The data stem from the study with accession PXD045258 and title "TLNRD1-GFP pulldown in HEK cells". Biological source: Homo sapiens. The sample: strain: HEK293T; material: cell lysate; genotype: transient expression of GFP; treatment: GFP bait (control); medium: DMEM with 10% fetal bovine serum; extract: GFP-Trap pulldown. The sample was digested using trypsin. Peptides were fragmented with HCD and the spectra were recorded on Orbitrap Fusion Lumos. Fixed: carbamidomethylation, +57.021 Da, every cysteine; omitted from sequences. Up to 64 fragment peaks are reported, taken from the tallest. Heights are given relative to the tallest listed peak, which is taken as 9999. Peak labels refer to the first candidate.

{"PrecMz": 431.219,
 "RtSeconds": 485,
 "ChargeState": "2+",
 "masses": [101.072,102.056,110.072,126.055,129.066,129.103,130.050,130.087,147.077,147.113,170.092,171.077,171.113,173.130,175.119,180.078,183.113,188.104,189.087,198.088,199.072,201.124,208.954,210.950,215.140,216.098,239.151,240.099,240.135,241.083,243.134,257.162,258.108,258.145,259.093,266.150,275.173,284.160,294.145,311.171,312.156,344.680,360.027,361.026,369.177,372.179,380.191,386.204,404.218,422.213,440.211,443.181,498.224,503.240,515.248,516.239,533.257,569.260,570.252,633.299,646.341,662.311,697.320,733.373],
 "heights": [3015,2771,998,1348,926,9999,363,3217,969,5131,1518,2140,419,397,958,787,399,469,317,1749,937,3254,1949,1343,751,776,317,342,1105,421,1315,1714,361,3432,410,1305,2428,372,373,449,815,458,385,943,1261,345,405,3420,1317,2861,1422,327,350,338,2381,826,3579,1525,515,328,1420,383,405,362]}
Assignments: 147.113 is y1, 275.173 is y2, 404.218 is y3, 533.257 is y4, 646.341 is y5, 733.373 is y6, 216.098 is b2, 129.103 is y1-18, 130.087 is y1-17, 257.162 is y2-18, 258.145 is y2-17, 386.204 is y3-18, 515.248 is y4-18, 198.088 is b2-18, 199.072 is b2-17, 311.171 is b3-18, 312.156 is b3-17, 440.211 is b4-18, 569.260 is b5-18, 697.320 is b6-18, 101.072 is a1, 188.104 is a2, 422.213 is parent-18(2+), 173.130 is int(SL-28), 183.113 is int(SL-18), 201.124 is int(SL), 215.140 is int(LE-28), 240.099 is int(EQ-18), 241.083 is int(EE-18), 243.134 is int(LE), 258.108 is int(EQ), 259.093 is int(EE), 372.179 is int(LEE), 102.056 is imm. E
Candidates: {"QSLEEQK": 0.99}
PTMs: none | Chemical formula: C35H60N10O15 | Cleavages seen: 6 of 6 | Protein match: Structural maintenance of chromosomes protein 1A (SMC1A, Q14683) | Protein positions: 447-453 | Protein's organism: Homo sapiens | Order not fixed by the main ion series: none